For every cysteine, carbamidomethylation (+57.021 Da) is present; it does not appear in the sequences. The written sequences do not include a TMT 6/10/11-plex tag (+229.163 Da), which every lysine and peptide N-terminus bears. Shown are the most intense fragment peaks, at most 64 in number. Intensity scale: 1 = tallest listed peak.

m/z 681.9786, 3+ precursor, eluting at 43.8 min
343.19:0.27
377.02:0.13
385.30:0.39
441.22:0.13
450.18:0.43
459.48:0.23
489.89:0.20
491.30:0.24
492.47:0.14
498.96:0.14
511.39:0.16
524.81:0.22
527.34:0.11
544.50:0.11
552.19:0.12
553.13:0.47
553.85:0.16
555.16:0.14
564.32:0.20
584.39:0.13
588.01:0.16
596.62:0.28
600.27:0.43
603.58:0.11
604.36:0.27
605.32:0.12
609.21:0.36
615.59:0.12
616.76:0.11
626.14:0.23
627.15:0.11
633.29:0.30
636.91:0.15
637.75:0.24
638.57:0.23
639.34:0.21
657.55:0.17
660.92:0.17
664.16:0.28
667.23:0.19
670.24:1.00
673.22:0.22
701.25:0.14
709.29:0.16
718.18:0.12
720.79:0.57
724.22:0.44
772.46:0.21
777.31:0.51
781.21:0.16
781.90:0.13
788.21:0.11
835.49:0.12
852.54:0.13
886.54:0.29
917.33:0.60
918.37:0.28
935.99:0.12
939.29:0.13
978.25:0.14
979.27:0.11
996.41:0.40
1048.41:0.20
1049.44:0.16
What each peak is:
* 385.30 = y3+
* 552.19 = y4+
* 609.21 = y5+
* 724.22 = y6+
* 939.29 = y8+
* 996.41 = y9+
* 498.96 = y9++
* 564.32 = y10++
* 343.19 = b1+
* 527.34 = b3+
* 917.33 = b7+
* 1048.41 = b8+
* 524.81 = b8++
* 553.13 = b9++
* 660.92 = b11++
* 718.18 = b12++
* 886.54 = b16-H3PO4++
* 918.37 = b7+ M+1
* 1049.44 = b8+ M+1
Proposed peptide: LPSSSSEMGSQDGS[Phospho]PLR
How sure: 99%
Mods: phosphorylation on S14 | Formula: C77[13C]4H136N22[15N]O34PS | Calculated mass: 2042.9183 Da | Explained intensity: 34% | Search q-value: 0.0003 | Organism: Homo sapiens | Measured neutral mass: 2042.914 Da

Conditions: The sample under study is from Homo sapiens. The study examines how short (3 h) amino acid withdrawal remodels the phosphoproteome of cytosolic and nuclear fractions of HEK293T cells. Fractionated samples from fed and starved cells were combined by TMT labelling, enriched for phosphopeptides and split into high-pH fractions. Conditions of this sample: strain: HEK293T; material: cells; extract: phosphopeptide enrichment (Fe-NTA); fraction: 4. Digestion was done with trypsin. Spectra from Orbitrap Fusion Lumos, fragmentation method CID. MS2 resolution: low (0.5 m/z tolerance).